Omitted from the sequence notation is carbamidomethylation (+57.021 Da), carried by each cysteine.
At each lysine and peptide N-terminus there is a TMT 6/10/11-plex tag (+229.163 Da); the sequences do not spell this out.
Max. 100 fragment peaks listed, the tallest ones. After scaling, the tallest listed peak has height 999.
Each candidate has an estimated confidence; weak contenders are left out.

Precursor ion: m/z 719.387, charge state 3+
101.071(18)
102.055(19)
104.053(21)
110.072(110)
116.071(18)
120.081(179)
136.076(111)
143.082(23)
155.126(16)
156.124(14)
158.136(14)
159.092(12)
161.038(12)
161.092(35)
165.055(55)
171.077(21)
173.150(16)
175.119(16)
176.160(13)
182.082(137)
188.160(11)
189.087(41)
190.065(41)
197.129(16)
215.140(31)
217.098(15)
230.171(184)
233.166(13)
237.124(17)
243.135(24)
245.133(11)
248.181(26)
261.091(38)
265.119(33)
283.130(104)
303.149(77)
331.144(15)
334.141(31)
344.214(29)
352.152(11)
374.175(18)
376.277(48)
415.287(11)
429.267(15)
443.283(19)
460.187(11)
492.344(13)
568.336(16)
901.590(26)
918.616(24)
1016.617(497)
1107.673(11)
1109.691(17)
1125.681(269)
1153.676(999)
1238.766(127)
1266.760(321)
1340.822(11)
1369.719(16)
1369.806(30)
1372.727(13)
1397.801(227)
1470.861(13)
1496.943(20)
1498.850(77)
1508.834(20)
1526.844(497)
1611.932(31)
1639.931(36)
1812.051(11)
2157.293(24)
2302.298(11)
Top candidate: NVTKDHIMEIFSTY (99%)
Backbone bonds with an ion: 11 of 13
From protein: RNA-binding protein with serine-rich domain 1 (RNPS1, Q15287)
Residues: 171-184
Precursor neutral mass: 2155.139 Da
Specificity: one end was not made by the enzyme
Residues whose order the peaks leave open: T3-K4, F11-S12
Identified fragments: b6 at 1153.68 | b5 at 1016.62 | b9 at 1526.84 | b7 at 1266.76 | a6 at 1125.68 | b8 at 1397.80 | intact tag at 230.17 | Imm-F at 120.08 | y1 at 182.08 | a7 at 1238.77 | Imm-Y at 136.08 | Imm-H at 110.07 | y2 at 283.13 | a9 at 1498.85 | internal ST at 189.09 | internal ME at 261.09 | b10 at 1639.93 | internal ST-CO at 161.09 | y2-H2O at 265.12 | internal EI-CO at 215.14 | a10 at 1611.93 | a8 at 1369.81 | b1 at 344.21 | b4 at 901.59 | internal EI at 243.14 | Imm-M at 104.05 | internal ST-H2O at 171.08 | b9-H2O at 1508.83 | b2 at 443.28 | Imm-E at 102.06 | internal IME at 374.18 | b6-H2O^2+ at 568.34 | internal IM at 245.13 | y3-H2O at 352.15 | a2 at 415.29

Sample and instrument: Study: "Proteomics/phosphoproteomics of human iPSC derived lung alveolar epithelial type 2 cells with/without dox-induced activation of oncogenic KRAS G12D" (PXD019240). This one is from Homo sapiens. Experimental condition: strain: iPSC line with NKX2-1 GFP and SFTPC tdTomato reporters; material: iPSC-derived alveolar epithelial type 2 cells; genotype: doxycycline-inducible KRAS G12D in AAVS1; extract: whole proteome; tmt mix: doxycycline vs vehicle. The protein sample was treated with trypsin for digestion. Spectra were acquired on Q Exactive HF-X. The software merged each recognised isotope cluster into one peak at charge 1.